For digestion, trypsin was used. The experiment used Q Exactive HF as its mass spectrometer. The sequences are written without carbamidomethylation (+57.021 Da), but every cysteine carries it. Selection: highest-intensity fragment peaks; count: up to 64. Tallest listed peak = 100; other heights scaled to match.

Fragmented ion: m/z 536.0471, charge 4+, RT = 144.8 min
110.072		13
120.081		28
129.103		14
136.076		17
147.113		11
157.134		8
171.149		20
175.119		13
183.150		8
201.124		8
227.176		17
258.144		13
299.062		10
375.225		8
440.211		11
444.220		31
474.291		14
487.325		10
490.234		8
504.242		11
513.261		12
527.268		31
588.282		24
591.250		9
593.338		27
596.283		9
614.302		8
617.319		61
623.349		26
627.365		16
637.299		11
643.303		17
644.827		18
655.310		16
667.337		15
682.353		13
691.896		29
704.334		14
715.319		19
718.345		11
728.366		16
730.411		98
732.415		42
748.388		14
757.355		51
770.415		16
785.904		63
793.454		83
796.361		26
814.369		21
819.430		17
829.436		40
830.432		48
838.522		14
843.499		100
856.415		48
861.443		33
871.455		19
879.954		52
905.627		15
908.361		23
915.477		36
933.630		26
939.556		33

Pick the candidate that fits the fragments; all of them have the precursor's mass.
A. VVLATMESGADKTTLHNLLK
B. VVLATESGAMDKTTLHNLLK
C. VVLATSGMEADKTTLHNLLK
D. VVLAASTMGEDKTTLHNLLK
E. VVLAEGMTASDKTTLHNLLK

VVLATSGMEADKTTLHNLLK (C). Matched b and y ions per candidate: 8 for A, 7 for B, 10 for C, 7 for D and 6 for E.

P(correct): 99%
Identified fragments: y1+ 147.11, y4+ 487.33, y7+ 838.52, y8+ 939.56, y11++ 627.37, y12++ 691.90, y14++ 785.90, y15++ 829.44, y16++ 879.95, y17++ 915.48, y1-H2O+ 129.10, y13-H2O++ 748.39, y16-NH3++ 871.46, b16-NH3++ 819.43, a2+ 171.15, immonium H 110.07